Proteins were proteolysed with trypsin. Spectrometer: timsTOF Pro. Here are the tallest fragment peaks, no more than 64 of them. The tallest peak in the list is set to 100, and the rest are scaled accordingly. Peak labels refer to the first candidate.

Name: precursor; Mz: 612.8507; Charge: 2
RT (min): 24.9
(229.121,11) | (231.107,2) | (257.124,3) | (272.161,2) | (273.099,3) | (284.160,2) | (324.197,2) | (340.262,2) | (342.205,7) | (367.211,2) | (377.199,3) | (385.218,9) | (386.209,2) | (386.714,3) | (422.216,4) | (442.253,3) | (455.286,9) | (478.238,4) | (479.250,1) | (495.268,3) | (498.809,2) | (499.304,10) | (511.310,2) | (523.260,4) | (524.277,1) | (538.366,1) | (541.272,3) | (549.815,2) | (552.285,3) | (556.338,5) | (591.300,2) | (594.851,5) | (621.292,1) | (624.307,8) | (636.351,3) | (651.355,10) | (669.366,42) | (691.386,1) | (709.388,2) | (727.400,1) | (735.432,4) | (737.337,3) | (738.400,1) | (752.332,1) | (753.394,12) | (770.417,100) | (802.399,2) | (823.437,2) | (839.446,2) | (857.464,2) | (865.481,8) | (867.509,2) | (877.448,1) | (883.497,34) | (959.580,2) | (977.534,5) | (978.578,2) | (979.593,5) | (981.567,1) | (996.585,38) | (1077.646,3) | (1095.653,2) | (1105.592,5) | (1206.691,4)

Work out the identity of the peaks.
- y3 +HTK, 385.218
- y6 +GNL, 669.366
- y7 +T, 770.417
- y8 +I, 883.497
- y8^2, 442.253
- y9 +L, 996.585
- y10 +V, 1095.653
- b2 +EV, 229.121
- b3 +L, 342.205
- b4 +I, 455.286
- b5 +T, 556.338
- b7 +GN, 727.400
- b9 +LH, 977.534
- y3-H2O, 367.211
- y6-H2O, 651.355
- y7-NH3, 753.394
- y7-NH3^2, 377.199
- y8-H2O, 865.481
- y9-H2O, 978.578
- y10-H2O, 1077.646
- b3-H2O, 324.197
- b7-H2O, 709.388
- internal-ITG, 272.161
- internal-GNLH, 422.216

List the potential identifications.
EVLITGNLHTK 0.99

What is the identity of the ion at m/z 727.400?
m/z 727.400 represents b7, namely the first 7 residues (EVLITGN), charge 1+.

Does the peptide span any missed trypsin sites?
No, none.

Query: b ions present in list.
b2, b3, b4, b5, b7 and b9.